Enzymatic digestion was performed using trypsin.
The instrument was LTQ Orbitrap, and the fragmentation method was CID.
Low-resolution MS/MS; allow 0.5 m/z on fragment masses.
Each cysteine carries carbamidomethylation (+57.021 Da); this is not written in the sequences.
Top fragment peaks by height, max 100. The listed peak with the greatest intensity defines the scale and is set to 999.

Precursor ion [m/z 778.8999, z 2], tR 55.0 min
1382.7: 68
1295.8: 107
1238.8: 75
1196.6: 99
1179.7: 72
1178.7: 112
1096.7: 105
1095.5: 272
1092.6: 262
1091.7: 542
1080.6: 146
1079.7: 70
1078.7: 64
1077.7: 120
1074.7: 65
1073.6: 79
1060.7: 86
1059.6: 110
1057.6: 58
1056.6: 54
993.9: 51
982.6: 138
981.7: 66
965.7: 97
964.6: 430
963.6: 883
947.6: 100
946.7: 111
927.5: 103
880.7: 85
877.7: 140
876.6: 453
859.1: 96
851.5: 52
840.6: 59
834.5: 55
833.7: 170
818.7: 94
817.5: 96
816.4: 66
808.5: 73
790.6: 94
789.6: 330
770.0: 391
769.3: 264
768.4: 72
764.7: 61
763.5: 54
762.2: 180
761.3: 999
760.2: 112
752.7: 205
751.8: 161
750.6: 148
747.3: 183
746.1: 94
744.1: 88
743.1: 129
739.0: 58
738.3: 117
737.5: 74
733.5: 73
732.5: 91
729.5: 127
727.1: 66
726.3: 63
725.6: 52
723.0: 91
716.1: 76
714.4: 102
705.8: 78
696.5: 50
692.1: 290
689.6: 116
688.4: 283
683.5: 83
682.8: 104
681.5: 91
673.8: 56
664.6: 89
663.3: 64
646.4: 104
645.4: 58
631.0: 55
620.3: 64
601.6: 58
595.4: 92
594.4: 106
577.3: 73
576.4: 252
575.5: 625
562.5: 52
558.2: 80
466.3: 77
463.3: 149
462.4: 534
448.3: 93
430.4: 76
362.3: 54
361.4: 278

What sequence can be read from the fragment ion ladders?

Neutral mass 1555.785 Da (precursor m/z 778.8999, 2+).

y series, read from the C-terminus, starting from water plus a proton (19.018):
y? 361.4: +342.4 = a gap that may be R + W (this step gives no order)
y? 462.4: +101.0 = T
y? 575.5: +113.1 = L/I
y? 688.4: +112.9 = L/I
y? 789.6: +101.2 = T
y? 876.6: +87.0 = S
y? 963.6: +87.0 = S
y? 1091.7: +128.1 = K/Q
y? 1238.8: +147.1 = F
y? 1295.8: +57.0 = G
Going from the last y ion to the whole peptide (MH+): 261.0 = a gap that may be C(+57.02) + T, or F + N, or M(+15.99) + N (this step gives no order)

b series, N-terminal residue first, counted from a proton (1.007):
b? 466.3: +465.3 = an unresolved gap
b? 594.4: +128.1 = K/Q
b? 768.4: +174.0 = a gap consistent with S + S
b? 982.6: +214.2 = a gap that may be D + V, or L/I + T (this step gives no order)
b? 1095.5: +112.9 = L/I
b? 1196.6: +101.1 = T
From the final b ion to the whole peptide (MH+ minus water): 342.2 = a gap that may be R + W (this step gives no order)

Partial sequence: [gap 261.0]GF(K/Q)SSTLLT[gap 342.4]. Leu and Ile weigh the same, so both are written L.

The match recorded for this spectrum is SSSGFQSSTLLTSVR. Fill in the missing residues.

SSS accounts for the 261.0 gap (calc. 261.096).
SVR accounts for the 342.4 gap (calc. 342.202).
Whole peptide: calculated 1555.784 Da, measured 1555.785.

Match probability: 0.99
Assigned peaks: 361.4 is y3, 362.3 is y3 iso1, 448.3 is b5-H2O, 462.4 is y4, 463.3 is y4 iso1, 466.3 is b5, 575.5 is y5, 594.4 is b6, 663.3 is b7-H2O, 688.4 is y6, 689.6 is y6 iso1, 692.1 is y13++, 768.4 is b8, 770.0 is p-H2O++, 789.6 is y7, 790.6 is y7 iso1, 851.5 is b9-H2O, 876.6 is y8, 877.7 is y8 iso1, 963.6 is y9, 964.6 is y9 iso1, 982.6 is b10, 1073.6 is y10-H2O, 1077.7 is b11-H2O, 1091.7 is y10, 1092.6 is y10 iso1, 1095.5 is b11, 1096.7 is b11 iso1, 1178.7 is b12-H2O, 1196.6 is b12, 1238.8 is y11, 1295.8 is y12